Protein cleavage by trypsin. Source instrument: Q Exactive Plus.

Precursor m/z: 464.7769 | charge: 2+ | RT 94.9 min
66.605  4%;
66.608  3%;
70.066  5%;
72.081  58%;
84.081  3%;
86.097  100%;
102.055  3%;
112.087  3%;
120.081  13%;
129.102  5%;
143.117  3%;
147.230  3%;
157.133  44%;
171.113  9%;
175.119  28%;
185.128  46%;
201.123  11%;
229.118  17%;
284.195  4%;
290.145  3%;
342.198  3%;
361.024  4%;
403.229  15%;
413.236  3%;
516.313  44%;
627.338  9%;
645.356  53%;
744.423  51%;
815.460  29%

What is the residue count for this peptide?
Length: 8 residues.

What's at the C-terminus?
That is arginine (R).

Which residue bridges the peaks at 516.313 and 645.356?
The match is glutamate (E): gap 129.043, residue mass 129.043.

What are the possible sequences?
LAVELLDR - 99%

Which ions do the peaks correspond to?
72.081 -> imm V; 86.097 -> imm L/I; 102.055 -> imm E; 112.087 -> imm R-NH3; 143.117 -> int. AV-CO; 157.133 -> a2; 171.113 -> int. AV; 175.119 -> y1; 185.128 -> b2; 201.123 -> int. VE-CO; 229.118 -> int. VE; 284.195 -> b3; 290.145 -> y2; 403.229 -> y3; 413.236 -> b4; 516.313 -> y4; 645.356 -> y5; 744.423 -> y6; 815.460 -> y7

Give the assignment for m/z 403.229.
The peak at m/z 403.229 is the ion y3, which here means the last 3 residues (LDR), charge 1+.

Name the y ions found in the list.
y1, y2, y3, y4, y5, y6 and y7.

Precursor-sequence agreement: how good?
theoretical_mz=464.7767; error=+0.3 ppm.